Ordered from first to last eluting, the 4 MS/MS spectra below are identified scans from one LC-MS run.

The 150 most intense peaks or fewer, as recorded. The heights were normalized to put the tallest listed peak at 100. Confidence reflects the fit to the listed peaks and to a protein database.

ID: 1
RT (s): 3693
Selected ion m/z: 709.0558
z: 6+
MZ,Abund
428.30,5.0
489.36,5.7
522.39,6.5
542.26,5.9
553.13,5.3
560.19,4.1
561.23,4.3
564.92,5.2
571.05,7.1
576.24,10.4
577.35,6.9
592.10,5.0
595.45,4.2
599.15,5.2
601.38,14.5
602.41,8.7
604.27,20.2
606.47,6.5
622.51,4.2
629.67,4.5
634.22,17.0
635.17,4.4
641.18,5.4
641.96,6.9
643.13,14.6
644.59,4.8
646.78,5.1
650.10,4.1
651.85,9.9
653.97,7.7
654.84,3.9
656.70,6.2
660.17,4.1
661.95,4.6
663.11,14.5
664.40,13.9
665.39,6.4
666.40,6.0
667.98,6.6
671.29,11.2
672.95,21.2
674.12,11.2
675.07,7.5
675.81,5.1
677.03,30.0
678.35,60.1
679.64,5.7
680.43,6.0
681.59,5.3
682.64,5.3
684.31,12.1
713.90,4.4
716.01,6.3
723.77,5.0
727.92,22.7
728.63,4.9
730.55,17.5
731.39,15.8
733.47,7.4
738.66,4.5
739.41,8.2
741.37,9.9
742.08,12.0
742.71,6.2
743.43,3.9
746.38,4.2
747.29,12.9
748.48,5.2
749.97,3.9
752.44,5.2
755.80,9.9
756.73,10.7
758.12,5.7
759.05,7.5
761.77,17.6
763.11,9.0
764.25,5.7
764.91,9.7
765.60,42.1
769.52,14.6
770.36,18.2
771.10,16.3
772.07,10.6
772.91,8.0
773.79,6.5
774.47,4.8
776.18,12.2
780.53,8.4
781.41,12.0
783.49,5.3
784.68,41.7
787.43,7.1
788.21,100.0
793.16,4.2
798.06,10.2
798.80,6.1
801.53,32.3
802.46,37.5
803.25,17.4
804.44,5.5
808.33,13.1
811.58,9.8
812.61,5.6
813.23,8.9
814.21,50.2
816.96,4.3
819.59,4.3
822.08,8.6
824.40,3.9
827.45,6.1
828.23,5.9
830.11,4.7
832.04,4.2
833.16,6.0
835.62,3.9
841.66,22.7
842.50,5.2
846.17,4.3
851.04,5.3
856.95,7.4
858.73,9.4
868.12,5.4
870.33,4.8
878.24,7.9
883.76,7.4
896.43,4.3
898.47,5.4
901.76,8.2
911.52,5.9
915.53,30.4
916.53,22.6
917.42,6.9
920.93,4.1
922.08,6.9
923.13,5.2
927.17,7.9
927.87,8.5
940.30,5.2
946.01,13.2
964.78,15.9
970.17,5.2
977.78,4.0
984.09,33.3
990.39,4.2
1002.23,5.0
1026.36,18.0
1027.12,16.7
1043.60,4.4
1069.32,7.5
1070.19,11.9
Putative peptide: DAKINEAKKRFNEHKEKLGAIRGGGSLQEKNAELRAEL picked at isotope +1
Assignment confidence: good, 95%
Intensity explained: 14%
Stretches of unproven order: D1-I4, A7-H14, E16-E29, L34-L38
Ions assigned: [(601.38, "y5"), (730.55, "y6"), (801.53, "y7"), (915.53, "y8"), (1043.60, "y9"), (814.21, "y23^3"), (428.30, "b4"), (542.26, "b5"), (671.29, "b6"), (841.66, "b14^2"), (916.53, "y8 M+1")]

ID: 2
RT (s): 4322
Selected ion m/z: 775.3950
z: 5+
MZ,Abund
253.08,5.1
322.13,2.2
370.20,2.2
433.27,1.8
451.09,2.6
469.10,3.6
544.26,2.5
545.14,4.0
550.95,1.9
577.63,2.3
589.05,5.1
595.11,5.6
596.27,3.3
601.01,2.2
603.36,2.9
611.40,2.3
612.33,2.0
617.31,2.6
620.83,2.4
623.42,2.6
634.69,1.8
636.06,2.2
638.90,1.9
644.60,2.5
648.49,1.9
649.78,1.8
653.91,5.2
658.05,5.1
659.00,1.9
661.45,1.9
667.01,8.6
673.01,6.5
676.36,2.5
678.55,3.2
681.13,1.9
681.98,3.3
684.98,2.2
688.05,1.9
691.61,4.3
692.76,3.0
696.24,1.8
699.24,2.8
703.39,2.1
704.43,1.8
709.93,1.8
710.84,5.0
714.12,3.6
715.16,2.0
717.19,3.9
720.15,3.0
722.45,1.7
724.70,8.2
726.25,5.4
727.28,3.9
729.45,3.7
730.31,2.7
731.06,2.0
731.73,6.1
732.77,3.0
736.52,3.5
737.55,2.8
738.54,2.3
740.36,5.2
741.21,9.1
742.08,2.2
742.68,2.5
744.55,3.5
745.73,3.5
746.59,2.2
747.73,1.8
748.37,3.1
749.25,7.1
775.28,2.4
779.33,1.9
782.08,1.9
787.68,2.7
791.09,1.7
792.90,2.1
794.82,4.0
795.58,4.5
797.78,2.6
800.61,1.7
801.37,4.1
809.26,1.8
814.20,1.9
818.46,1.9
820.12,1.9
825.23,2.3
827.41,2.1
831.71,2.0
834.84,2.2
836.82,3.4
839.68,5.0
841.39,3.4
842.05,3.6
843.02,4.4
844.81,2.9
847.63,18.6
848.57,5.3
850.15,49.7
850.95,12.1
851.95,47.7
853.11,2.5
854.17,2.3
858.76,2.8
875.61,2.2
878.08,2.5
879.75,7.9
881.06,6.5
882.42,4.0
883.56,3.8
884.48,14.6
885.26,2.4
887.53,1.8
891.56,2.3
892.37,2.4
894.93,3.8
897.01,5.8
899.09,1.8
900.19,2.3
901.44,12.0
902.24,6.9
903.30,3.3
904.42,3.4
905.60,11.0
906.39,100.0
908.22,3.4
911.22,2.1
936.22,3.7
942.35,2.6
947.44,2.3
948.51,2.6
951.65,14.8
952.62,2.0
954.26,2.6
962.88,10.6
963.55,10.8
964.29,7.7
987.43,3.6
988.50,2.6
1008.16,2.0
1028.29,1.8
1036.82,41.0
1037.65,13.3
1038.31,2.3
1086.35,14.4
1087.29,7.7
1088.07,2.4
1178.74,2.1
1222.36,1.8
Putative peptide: DHSEPERYGC(+57.02)TPSGKVFLLPKEQENRRSILETV picked at isotope +1
Assignment confidence: good, 90%
Intensity explained: 32%
Stretches of unproven order: D1-H2, S3-E4, P5-T11, P12-K15, P20-V33
Ions assigned: [(850.15, "y14^2"), (906.39, "y15^2"), (962.88, "y16^2"), (1036.82, "y17^2"), (1086.35, "y18^2"), (724.70, "y18^3"), (847.63, "y22^3"), (253.08, "b2"), (469.10, "b4"), (667.01, "b11^2")]

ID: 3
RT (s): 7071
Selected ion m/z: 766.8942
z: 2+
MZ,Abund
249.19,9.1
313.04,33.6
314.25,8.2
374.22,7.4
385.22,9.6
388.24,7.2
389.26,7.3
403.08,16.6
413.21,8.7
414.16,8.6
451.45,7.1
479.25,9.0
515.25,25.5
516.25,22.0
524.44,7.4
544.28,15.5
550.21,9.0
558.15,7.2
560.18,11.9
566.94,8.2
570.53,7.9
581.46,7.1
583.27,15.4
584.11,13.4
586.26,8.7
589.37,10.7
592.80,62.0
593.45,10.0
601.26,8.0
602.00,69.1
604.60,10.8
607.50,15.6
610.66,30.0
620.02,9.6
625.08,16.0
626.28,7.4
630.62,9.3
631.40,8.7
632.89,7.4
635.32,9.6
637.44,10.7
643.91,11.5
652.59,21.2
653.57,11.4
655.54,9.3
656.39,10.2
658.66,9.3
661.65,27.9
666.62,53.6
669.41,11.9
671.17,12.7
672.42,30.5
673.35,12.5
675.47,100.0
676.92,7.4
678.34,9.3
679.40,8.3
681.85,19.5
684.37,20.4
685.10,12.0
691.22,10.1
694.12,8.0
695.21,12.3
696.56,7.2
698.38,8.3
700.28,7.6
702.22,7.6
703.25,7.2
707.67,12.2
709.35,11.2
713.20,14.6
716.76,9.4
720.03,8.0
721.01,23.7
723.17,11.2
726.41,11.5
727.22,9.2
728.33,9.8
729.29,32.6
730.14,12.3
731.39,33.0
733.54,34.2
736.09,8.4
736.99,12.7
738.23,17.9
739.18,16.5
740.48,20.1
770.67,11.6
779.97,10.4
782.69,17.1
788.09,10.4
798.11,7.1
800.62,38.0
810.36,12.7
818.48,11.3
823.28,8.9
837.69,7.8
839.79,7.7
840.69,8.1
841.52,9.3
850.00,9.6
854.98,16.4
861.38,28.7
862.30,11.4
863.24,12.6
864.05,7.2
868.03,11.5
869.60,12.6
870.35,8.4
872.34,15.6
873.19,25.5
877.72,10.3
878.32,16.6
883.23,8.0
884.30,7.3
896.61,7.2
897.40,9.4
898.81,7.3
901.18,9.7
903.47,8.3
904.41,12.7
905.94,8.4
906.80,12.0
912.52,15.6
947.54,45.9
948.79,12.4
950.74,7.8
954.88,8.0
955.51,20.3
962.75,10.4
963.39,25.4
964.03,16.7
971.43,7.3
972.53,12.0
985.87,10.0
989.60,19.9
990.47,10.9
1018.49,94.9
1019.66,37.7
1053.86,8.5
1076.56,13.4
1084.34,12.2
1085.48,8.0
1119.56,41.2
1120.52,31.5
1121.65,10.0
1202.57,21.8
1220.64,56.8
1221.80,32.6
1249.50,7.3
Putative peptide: GLLEMQKFATTFF
Assignment confidence: firm, 99%
Error: -0.4 ppm
Intensity explained: 26%
Cleavage: one end was not made by the enzyme
Stretches of unproven order: G1-L3
Ions assigned: [(313.04, "y2"), (414.16, "y3"), (515.25, "y4"), (586.26, "y5"), (733.54, "y6"), (861.38, "y7"), (989.60, "y8"), (1120.52, "y9"), (1249.50, "y10"), (413.21, "b4"), (544.28, "b5"), (672.42, "b6"), (947.54, "b8"), (1018.49, "b9"), (1119.56, "b10"), (1220.64, "b11"), (971.43, "y8-H2O"), (972.53, "y8-NH3"), (385.22, "a4"), (673.35, "b6 M+1"), (862.30, "y7 M+1"), (990.47, "y8 M+1"), (1019.66, "b9 M+1"), (1121.65, "y9 M+1"), (1221.80, "b11 M+1")]

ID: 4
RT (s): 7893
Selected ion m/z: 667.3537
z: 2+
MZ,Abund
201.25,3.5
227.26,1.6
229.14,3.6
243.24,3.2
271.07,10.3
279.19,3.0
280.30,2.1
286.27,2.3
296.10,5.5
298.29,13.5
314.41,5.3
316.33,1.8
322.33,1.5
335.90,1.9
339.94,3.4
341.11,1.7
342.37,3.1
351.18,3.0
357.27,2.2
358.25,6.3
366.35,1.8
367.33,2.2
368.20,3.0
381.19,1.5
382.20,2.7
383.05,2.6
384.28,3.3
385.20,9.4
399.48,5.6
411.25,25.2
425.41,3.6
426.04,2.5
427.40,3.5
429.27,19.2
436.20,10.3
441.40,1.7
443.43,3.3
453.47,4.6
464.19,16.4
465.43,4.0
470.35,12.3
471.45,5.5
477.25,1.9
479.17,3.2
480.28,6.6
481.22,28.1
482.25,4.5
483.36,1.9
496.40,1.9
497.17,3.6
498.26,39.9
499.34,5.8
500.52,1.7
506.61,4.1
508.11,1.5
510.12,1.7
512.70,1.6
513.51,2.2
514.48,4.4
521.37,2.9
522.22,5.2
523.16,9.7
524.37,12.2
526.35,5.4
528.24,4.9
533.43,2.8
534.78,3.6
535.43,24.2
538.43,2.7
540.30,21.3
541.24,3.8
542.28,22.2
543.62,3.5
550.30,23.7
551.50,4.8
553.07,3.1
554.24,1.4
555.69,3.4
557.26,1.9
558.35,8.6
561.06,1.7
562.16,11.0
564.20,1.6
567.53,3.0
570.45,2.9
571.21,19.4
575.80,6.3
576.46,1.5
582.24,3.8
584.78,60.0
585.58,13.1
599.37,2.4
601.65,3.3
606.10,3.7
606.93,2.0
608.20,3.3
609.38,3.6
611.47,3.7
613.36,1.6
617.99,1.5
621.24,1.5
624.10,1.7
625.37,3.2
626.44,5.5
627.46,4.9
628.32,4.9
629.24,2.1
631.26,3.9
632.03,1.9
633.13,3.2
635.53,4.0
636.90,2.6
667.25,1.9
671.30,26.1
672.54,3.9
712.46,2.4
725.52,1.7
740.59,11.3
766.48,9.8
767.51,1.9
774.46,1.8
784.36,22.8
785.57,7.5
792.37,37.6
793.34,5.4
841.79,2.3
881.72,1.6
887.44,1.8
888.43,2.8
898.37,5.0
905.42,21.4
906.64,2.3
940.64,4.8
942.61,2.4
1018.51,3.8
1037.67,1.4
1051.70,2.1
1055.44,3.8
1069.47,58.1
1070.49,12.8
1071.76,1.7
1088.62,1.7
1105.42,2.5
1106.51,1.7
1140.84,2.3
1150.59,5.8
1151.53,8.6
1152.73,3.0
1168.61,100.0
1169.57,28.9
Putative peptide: DISILELNNGVF
Assignment confidence: firm, 99%
Error: +0.2 ppm
Intensity explained: 42%
Cleavage: one end was not made by the enzyme
Stretches of unproven order: D1-I2, N9-G10
Ions assigned: [(436.20, "y4"), (550.30, "y5"), (792.37, "y7"), (905.42, "y8"), (1018.51, "y9"), (229.14, "b2"), (429.27, "b4"), (542.28, "b5"), (671.30, "b6"), (784.36, "b7"), (898.37, "b8"), (1069.47, "b10"), (1168.61, "b11"), (888.43, "y8-NH3"), (411.25, "b4-H2O"), (524.37, "b5-H2O"), (766.48, "b7-H2O"), (1150.59, "b11-H2O"), (1151.53, "b11-NH3"), (767.51, "b7-H2O M+1"), (793.34, "y7 M+1"), (1070.49, "b10 M+1"), (1169.57, "b11 M+1")]

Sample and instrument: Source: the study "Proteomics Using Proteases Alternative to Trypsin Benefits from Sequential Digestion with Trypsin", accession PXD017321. The biological material was derived from Schizosaccharomyces pombe OY26. Acquisition details: instrument LTQ Orbitrap Elite, fragmentation CID. MS2 resolution: low (0.5 m/z tolerance).